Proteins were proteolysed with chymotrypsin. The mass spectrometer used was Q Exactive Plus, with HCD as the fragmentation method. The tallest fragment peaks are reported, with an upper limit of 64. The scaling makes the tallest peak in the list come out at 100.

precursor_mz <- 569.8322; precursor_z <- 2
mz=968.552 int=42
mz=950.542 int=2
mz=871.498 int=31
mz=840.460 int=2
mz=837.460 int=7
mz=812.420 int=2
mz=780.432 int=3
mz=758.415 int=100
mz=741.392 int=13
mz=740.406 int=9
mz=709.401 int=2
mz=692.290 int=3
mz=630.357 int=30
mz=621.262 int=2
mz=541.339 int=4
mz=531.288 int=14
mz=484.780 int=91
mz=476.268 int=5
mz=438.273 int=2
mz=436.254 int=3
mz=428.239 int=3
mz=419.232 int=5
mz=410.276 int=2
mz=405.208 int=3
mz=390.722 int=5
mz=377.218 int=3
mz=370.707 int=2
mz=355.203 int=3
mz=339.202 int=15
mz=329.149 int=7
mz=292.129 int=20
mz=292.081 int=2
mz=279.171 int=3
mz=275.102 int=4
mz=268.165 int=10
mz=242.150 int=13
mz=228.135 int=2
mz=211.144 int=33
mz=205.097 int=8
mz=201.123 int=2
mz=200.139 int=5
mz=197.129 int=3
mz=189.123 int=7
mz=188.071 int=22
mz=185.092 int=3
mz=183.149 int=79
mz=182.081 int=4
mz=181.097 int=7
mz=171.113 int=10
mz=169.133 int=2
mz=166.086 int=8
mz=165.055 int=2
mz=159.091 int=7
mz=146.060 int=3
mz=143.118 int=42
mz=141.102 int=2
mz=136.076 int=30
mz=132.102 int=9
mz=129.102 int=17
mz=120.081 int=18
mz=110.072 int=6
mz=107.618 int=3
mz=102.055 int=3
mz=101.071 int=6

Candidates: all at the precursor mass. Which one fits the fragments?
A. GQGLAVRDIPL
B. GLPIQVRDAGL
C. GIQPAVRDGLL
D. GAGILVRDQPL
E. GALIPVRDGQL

The answer is GLPIQVRDAGL, option B. For the b and y ions, the match counts are 1 for A, 12 for B, 6 for C, 1 for D and 2 for E.

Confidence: very high, 99%
Assigned peaks: y1 (132.102) | y2 (189.123) | y5 (531.288) | y6 (630.357) | y7 (758.415) | y8 (871.498) | y8^2+ (436.254) | y9 (968.552) | y9^2+ (484.780) | b2 (171.113) | b3 (268.165) | b9 (950.542) | y3-H2O (242.150) | y7-H2O (740.406) | y7-NH3 (741.392) | y7-H2O^2+ (370.707) | y9-NH3^2+ (476.268) | a2 (143.118) | int. LP-CO (183.149) | int. QV-CO (200.139) | int. LP (211.144) | int. QV (228.135) | int. PIQ (339.202) | int. PIQV (438.273) | int. PIQVRD (709.401) | imm. Q (101.071)